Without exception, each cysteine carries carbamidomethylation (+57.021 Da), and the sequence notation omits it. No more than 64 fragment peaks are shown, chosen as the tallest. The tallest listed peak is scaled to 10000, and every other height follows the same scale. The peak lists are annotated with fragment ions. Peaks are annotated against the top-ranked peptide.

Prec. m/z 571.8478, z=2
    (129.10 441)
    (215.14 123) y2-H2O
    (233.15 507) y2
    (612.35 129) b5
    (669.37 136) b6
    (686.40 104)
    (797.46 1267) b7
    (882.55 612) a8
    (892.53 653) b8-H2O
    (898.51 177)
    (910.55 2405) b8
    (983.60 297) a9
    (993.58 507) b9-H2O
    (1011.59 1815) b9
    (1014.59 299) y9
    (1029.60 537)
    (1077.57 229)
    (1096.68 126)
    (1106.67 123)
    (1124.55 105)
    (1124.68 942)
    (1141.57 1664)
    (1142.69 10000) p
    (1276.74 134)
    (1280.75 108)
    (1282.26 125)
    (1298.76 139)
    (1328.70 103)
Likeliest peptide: KPRTEGKITL
Conf.: very high
Other candidates: n/a
Elemental formula: C50H91N15O15
Matched intensity: 79%
Protein: Serine/threonine-protein phosphatase 2A regulatory subunit B'' subunit beta (PPP2R3B, Q9Y5P8)
Location: 446-455
Residues the ladder does not order: P2-E5

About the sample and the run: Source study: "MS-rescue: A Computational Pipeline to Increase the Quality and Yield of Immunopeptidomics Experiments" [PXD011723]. Material from Homo sapiens was analysed. Was there a digestion step? No, the peptides were measured without protease treatment. Instrument: Orbitrap Fusion Lumos.